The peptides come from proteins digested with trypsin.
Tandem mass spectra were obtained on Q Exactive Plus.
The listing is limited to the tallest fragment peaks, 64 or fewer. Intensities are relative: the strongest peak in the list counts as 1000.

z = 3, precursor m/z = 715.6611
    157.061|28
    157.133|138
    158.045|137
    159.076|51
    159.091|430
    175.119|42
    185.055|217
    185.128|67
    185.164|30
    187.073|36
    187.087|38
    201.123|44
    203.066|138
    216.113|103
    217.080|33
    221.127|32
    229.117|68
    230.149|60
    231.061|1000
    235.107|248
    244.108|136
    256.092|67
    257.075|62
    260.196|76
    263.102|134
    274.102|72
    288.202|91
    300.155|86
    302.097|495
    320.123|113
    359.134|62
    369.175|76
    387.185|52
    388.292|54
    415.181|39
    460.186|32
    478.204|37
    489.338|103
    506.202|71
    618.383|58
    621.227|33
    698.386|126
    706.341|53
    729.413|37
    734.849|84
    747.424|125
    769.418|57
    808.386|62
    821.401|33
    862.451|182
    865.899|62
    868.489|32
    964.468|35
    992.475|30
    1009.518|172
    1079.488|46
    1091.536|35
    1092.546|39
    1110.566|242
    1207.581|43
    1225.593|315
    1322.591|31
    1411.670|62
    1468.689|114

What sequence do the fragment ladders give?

Precursor (3+) at m/z 715.6611: neutral mass 2143.961 Da.

For the y series, read from the C-terminus and start from water plus a proton (19.018):
y2 260.196: +241.178 = possibly K + L/I (order not shown)
y3 388.292: +128.096 = K
y4 489.338: +101.046 = T
y5 618.383: +129.045 = E
y6 747.424: +129.041 = E
y7 862.451: +115.027 = D
y8 1009.518: +147.067 = F
y9 1110.566: +101.048 = T
y10 1225.593: +115.027 = D
y11 1411.670: +186.077 = W
y12 1468.689: +57.019 = G
Spacing between the final y ion and MH+: 676.28 = residues left unassigned

b series, N-terminal end first, starting from the mass of a proton (1.007):
b2 231.061: +230.054 = perhaps D + D
b3 302.097: +71.036 = A
b4 415.181: +113.084 = L/I

The complement of y 1468.689 lies 262.11 from b 415.181: possibly D + F (order not shown)

Sequence with mass gaps: <gap 230.054>AL<gap 262.11>GWDTFDEETK<gap 241.178>. Mass does not tell L from I, so L stands for either.

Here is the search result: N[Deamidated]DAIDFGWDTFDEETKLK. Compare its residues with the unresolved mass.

230.054 Da is N[Deamidated]D, whose residues add up to 230.054.
262.11 Da is DF, whose residues add up to 262.095.
241.178 Da is LK, whose residues add up to 241.179.
Whole peptide: calculated 2143.959 Da, measured 2143.961.

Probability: 0.98
Peak labels:
157.133  AI-CO internal
159.091  imm(W)
185.128  AI internal
201.123  ID-CO internal
203.066  a2
216.113  GW-CO internal
217.080  DT internal
229.117  ID internal
230.149  TK internal
231.061  b2
235.107  DF-CO internal
244.108  GW internal
260.196  y2
263.102  DF internal
274.102  a3
300.155  DAI internal
302.097  b3
320.123  DFG internal
359.134  GWD internal
387.185  a4
388.292  y3
415.181  b4
489.338  y4
506.202  DFGW internal
618.383  y5
706.341  y11++
729.413  y6-H2O
734.849  y12++
747.424  y6
808.386  y13++
862.451  y7
865.899  y14++
1009.518  y8
1092.546  y9-H2O
1110.566  y9
1207.581  y10-H2O
1225.593  y10
1411.670  y11
1468.689  y12